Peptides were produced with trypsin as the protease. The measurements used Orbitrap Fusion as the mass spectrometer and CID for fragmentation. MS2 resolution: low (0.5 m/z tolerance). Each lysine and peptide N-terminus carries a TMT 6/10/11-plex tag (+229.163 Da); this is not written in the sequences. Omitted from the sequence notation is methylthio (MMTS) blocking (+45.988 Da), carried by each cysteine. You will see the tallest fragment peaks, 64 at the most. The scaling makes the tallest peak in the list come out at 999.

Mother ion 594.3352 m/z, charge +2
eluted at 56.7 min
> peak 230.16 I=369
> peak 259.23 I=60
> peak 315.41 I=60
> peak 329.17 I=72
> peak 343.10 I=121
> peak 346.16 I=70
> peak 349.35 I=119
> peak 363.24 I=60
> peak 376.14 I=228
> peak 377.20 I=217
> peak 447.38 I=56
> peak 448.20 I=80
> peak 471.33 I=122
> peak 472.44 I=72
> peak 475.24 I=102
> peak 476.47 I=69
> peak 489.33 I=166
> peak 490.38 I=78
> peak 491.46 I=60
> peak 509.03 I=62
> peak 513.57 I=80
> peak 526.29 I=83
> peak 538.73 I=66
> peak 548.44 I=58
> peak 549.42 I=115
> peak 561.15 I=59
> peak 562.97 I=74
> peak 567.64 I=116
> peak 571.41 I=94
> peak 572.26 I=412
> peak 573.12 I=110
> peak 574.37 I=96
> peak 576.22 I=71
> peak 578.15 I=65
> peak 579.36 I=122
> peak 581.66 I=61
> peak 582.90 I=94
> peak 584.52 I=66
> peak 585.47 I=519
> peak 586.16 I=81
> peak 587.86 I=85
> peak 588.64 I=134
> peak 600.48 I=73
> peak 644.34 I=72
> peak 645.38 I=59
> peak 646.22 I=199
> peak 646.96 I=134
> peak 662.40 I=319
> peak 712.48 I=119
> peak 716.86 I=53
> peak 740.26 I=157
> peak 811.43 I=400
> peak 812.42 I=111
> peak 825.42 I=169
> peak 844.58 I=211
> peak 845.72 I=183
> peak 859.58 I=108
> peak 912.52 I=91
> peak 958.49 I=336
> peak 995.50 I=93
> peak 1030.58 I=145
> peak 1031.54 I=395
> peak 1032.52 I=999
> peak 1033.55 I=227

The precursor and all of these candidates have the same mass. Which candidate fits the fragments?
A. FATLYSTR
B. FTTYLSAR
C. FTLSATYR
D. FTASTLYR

Answer: A

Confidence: almost certain, 99%
Assignments: 346.16 (y3-17) | 349.35 (a1) | 363.24 (y3) | 377.20 (b1) | 448.20 (b2) | 526.29 (y4) | 549.42 (b3) | 585.47 (parent-18^2+) | 644.34 (b4-18) | 662.40 (b4) | 740.26 (y6) | 811.43 (y7) | 812.42 (y7 isotope) | 825.42 (b5) | 912.52 (b6) | 995.50 (b7-18)